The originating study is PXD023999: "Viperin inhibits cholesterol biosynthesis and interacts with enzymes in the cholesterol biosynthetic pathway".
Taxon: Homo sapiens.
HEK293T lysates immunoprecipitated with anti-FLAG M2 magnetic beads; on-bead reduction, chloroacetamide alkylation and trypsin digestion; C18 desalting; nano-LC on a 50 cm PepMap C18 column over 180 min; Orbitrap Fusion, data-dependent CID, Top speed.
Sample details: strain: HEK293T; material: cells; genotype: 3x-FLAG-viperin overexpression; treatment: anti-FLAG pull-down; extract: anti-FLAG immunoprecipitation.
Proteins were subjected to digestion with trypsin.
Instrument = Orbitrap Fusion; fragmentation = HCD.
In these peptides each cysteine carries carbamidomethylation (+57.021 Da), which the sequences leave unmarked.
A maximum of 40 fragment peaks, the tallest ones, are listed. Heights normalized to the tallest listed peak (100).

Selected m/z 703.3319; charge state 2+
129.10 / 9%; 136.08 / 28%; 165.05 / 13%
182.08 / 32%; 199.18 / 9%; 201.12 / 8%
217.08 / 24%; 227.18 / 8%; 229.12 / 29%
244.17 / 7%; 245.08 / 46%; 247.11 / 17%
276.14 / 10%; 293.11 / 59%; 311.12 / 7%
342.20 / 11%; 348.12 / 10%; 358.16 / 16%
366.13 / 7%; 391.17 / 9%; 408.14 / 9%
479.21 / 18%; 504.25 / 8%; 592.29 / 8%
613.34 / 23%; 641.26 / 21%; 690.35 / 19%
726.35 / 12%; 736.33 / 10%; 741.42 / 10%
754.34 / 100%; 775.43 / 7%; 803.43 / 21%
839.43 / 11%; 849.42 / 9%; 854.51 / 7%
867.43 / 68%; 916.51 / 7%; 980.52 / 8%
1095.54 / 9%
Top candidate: M[Oxidation]KDSYLILDEY
Chance of being right: 99%
Runners-up: none close
PTMs: oxidation on M1
Theoretical neutral mass: 1404.6483 Da
Precursor error: +0.7 ppm
Matched intensity: 85%
Backbone bonds with an ion: 8 of 10
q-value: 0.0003
Protein match: S-adenosylmethionine-dependent nucleotide dehydratase RSAD2 (RSAD2, Q8WXG1)
Residues: 297-307
Neutral mass: 1404.649 Da
Peptide ends: one end was not made by the enzyme
Order not fixed by the main ion series: M1-K2, S4-Y5
Assigned peaks: 136.08 imm Y, 182.08 y1, 199.18 int(LI-CO), 201.12 int(LD-CO), 217.08 int(DE-CO), 227.18 int(LI), 229.12 int(LD), 245.08 int(DE), 276.14 b2, 293.11 y2-H2O, 311.12 y2, 342.20 int(ILD), 348.12 int(DSY-H2O), 358.16 int(LDE), 366.13 int(DSY), 391.17 b3, 408.14 y3-H2O, 479.21 int(DSYL), 641.26 b5, 690.35 b6-CH4SO, 726.35 a6, 736.33 b6-H2O, 754.34 b6, 803.43 b7-CH4SO, 839.43 a7, 849.42 b7-H2O, 867.43 b7, 916.51 b8-CH4SO, 980.52 b8, 1095.54 b9